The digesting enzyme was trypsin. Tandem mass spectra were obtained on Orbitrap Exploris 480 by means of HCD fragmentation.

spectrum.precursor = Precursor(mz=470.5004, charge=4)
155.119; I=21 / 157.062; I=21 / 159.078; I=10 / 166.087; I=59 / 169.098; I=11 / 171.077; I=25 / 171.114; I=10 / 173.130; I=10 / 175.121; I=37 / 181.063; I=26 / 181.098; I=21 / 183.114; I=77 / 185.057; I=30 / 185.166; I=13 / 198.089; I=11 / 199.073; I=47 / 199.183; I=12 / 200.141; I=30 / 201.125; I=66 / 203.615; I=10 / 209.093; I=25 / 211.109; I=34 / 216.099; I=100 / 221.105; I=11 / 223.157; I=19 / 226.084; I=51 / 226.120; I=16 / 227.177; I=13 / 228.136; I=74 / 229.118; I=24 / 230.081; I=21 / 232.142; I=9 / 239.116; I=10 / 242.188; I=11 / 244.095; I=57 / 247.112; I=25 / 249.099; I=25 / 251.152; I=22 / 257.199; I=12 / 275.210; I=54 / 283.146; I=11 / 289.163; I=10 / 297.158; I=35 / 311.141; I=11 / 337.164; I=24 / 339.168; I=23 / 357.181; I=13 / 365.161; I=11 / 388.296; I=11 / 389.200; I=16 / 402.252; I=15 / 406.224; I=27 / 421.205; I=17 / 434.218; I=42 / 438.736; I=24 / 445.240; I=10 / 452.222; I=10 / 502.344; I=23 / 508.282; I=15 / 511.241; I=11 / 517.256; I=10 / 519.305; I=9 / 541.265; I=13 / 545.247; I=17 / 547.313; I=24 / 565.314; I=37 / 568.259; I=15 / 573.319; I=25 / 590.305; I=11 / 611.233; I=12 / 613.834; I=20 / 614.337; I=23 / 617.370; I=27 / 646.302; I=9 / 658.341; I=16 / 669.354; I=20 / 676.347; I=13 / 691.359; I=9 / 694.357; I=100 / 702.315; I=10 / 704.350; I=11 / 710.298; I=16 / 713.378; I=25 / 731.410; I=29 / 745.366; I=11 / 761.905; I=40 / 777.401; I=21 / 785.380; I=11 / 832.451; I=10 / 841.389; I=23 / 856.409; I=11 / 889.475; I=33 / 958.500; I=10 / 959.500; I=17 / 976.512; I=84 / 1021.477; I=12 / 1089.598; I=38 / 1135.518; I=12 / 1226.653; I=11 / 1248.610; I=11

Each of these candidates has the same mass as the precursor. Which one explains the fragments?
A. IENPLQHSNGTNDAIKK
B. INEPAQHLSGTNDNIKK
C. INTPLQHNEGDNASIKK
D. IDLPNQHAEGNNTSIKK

The answer is INEPAQHLSGTNDNIKK, option B. Per candidate, the matched b and y ions number 6 for A, 17 for B, 4 for C and 3 for D.

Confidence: high
Matched peaks:
275.210	y2 +KK
388.296	y3 +I
502.344	y4 +N
617.370	y5 +D
731.410	y6 +N
832.451	y7 +T
889.475	y8 +G
445.240	y8++
297.158	y8+++
976.512	y9 +S
1089.598	y10 +L
1226.653	y11 +H
613.834	y11++
713.378	y13++ +AQ
761.905	y14++ +P
508.282	y14+++
228.136	b2 +IN
357.181	b3 +E
257.199	y2-H2O
958.500	y9-H2O
959.500	y9-NH3
669.354	y12-NH3++
211.109	b2-NH3
339.168	b3-H2O
200.141	a2
337.164	internal AQH
434.218	internal PAQH
614.337	y11++ isotope